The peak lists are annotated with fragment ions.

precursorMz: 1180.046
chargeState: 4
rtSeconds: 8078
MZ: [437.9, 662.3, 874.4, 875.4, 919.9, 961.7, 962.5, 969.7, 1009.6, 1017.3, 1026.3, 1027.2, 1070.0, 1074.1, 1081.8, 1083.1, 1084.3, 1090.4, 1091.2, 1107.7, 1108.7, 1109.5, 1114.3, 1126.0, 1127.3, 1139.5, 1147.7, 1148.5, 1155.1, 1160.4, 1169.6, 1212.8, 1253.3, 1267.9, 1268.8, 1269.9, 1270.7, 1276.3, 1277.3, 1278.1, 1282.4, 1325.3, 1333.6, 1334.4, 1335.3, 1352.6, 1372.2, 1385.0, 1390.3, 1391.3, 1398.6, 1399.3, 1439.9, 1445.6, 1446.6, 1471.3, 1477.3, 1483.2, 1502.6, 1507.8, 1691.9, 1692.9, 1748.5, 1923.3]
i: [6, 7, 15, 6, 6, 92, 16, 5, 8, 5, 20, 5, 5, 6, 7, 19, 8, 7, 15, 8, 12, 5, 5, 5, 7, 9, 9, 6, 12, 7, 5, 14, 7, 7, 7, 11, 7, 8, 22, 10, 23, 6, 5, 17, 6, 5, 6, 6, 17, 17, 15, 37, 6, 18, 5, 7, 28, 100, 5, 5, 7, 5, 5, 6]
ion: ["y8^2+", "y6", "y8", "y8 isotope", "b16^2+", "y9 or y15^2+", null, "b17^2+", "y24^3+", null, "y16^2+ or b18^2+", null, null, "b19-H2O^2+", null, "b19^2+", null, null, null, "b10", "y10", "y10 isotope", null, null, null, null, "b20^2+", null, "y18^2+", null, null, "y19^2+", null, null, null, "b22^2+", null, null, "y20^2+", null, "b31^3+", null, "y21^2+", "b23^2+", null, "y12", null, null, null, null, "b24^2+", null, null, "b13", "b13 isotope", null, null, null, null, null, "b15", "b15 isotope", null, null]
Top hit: FAESTEISELSHNFVM[Oxidation]VNLEDEEEPK[TMT6plex]DEDFSPDGGYIPR 90%
Modified residues: oxidation on M16 and a TMT 6/10/11-plex tag on K26
Molecular formula: C203[13C]4H307N48[15N]O75S
Calculated mass: 4716.1540 Da
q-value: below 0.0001

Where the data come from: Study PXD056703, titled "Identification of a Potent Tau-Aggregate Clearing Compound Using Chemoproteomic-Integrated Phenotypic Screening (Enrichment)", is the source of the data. The sample is from Homo sapiens. Recorded for this sample: strain: SH-SY5Y; material: cell lysate; extract: streptavidin enrichment of probe-labelled proteins. Proteins were subjected to digestion with trypsin. The measurements used Orbitrap Fusion Lumos as the mass spectrometer and CID for fragmentation. Low-resolution MS/MS; allow 0.5 m/z on fragment masses.